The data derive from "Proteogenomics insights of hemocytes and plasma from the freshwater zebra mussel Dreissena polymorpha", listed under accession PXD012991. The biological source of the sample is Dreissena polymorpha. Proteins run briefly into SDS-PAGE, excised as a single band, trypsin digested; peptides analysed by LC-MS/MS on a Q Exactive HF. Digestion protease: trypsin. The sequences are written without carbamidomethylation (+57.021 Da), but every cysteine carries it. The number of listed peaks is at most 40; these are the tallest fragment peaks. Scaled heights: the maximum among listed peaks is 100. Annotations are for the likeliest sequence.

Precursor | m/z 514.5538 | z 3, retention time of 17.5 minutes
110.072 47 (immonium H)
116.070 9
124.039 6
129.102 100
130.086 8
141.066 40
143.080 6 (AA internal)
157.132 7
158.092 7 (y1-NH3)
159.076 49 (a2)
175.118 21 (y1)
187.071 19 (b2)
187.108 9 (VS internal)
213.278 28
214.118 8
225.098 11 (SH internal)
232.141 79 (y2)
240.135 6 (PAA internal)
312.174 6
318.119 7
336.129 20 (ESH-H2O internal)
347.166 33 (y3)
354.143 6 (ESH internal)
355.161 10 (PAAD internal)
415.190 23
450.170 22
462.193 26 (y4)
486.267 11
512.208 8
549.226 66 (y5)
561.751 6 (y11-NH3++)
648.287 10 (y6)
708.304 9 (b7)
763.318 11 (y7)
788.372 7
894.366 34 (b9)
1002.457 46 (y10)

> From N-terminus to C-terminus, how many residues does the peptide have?
Residues: 15.

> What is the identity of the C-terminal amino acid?
R (arginine).

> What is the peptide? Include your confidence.
GEESHPAADVSDDGR (almost certain, 99%)

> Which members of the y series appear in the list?
y1, y2, y3, y4, y5, y6, y7 and y10.

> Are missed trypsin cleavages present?
The peptide contains none.

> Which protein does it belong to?
Class II aldolase/adducin N-terminal domain-containing protein (DPMN_165753, A0A9D4ITJ5), residues 481 to 495.